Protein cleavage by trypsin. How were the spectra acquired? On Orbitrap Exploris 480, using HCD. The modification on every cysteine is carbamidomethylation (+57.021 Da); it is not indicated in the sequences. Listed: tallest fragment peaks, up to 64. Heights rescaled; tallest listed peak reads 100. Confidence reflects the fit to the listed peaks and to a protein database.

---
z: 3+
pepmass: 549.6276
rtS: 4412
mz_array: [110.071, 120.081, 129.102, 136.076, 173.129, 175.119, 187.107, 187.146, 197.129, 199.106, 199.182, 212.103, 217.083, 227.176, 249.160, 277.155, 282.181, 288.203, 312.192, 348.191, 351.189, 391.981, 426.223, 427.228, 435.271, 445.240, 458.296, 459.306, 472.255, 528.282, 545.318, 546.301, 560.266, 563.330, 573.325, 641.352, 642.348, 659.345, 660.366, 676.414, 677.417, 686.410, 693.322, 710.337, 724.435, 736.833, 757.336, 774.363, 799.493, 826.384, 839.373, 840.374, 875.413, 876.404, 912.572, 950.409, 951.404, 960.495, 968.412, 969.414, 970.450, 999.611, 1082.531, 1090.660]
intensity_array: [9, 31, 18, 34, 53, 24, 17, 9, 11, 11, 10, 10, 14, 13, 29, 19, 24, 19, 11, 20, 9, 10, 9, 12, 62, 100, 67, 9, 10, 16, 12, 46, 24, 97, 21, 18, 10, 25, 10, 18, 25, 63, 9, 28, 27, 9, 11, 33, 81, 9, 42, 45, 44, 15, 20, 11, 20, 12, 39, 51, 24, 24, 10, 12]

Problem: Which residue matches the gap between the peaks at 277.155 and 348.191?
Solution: Gap: 71.036 | Match: alanine (A) | Residue mass: 71.037

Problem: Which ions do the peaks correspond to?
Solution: 560.27 y5; 659.35 y6 +V; 774.36 y7 +D; 875.41 y8 +T; 277.16 b2 +YI; 348.19 b3 +A; 445.24 b4 +P; 546.30 b5 +T; 129.10 y1-H2O; 757.34 y7-NH3; 427.23 b4-H2O; 528.28 b5-H2O; 249.16 a2; 282.18 internal IAP; 312.19 internal PTI; 641.35 internal PTILTD; 136.08 imm(Y)

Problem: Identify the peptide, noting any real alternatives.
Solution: YIAPTILTDVDPNSK 0.99
Probably co-isolated: VSIILDPLTK [z=2] - 187.11 b2; 458.30 y4; 573.33 y5; 686.41 y6; 799.49 y7; 912.57 y8; 999.61 y9